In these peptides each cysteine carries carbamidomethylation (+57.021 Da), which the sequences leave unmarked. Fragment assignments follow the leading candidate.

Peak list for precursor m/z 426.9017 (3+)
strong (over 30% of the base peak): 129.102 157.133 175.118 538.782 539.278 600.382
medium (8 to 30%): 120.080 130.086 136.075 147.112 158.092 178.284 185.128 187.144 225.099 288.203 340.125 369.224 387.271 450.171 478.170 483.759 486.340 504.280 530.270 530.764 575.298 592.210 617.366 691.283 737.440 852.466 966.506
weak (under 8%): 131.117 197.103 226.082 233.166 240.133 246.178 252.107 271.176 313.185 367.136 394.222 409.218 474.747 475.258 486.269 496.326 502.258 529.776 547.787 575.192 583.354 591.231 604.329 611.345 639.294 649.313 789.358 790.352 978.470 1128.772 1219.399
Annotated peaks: 157.133 is a2, 158.092 is y1-NH3, 175.118 is y1, 185.128 is b2, 252.107 is internal HN, 271.176 is y2-NH3, 288.203 is y2, 313.185 is b3, 367.136 is internal NDH, 369.224 is y6(2+), 387.271 is y3, 409.218 is b4-H2O, 483.759 is y8(2+), 486.340 is y4, 538.782 is y9-H2O(2+), 539.278 is y9-NH3(2+), 547.787 is y9(2+), 583.354 is y5-NH3, 600.382 is y5, 604.329 is y10(2+), 737.440 is y6, 852.466 is y7, 966.506 is y8
Rank 1: ALQNDHNVVLR - almost certain
Modified residues: none | Formula: C54H91N19O17 | Matched intensity: 61% | Bond coverage: 10 of 10 | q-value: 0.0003

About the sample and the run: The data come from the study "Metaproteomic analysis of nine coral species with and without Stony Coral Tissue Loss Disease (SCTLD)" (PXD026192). Sample details: organism: Dichocoenia stokesii; material: coral nubbin (tissue with skeleton). Proteolysis was carried out with trypsin. Data were collected on Orbitrap Fusion Lumos.